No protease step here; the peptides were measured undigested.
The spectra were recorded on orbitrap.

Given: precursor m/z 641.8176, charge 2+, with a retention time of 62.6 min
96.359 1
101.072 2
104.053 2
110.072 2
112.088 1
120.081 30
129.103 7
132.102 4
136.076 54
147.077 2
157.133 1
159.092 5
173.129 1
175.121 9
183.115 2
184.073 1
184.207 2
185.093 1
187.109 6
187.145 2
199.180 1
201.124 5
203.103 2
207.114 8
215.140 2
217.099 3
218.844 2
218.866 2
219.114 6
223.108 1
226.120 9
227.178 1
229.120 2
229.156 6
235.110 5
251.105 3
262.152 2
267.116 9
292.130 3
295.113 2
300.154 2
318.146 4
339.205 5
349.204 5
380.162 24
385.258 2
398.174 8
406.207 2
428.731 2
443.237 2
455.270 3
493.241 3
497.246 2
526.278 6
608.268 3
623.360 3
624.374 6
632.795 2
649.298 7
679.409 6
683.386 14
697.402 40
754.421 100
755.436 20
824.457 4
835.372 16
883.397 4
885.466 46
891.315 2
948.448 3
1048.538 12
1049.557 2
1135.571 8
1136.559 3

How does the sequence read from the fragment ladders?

The precursor's neutral mass is 1281.621 Da, given m/z 641.8176 and charge 2+.

From the C-terminus, the y series, with water plus one proton (19.018) as its origin:
y1 132.102: +113.084 = L/I
y2 229.156: +97.054 = P
y3 385.258: +156.102 = R
y 697.402: +312.144 = an open gap
y 754.421: +57.019 = G
y 885.466: +131.045 = M
y 1048.538: +163.072 = Y
y 1135.571: +87.033 = S
Intact peptide (MH+) less the final y ion: 147.06 = F

b ladder (N-terminus first), start = proton (1.007):
b2 235.110: +234.103 = a gap consistent with A + Y, or F + S, or H + P
b3 398.174: +163.064 = Y

Together the steps give FSYMG[312.144]RPL, with each open stretch written as its mass. Mass does not tell L from I, so L stands for either.

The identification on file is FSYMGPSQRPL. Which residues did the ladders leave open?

The gap of 312.144 is PSQ, calculated 312.143.
The whole peptide comes to 1281.618 Da, against 1281.621 measured.

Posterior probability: 0.99
Explained peaks:
y7+ 754.421
Y immonium 136.076
y8+ 885.466
y6+ 697.402
F immonium 120.081
b3-H2O+ 380.162
y9+ 1048.538
internal YM-CO 267.116
a2+ 207.114
b3+ 398.174
y10+ 1135.571
y2+ 229.156
y6++ 349.204
b2+ 235.110
y1+ 132.102
internal SY 251.105
b2-H2O+ 217.099
y3+ 385.258
internal YM 295.113
Q immonium 101.072
y8++ 443.237
M immonium 104.053
internal PS 185.093
internal SY-CO 223.108
R-NH3 immonium 112.088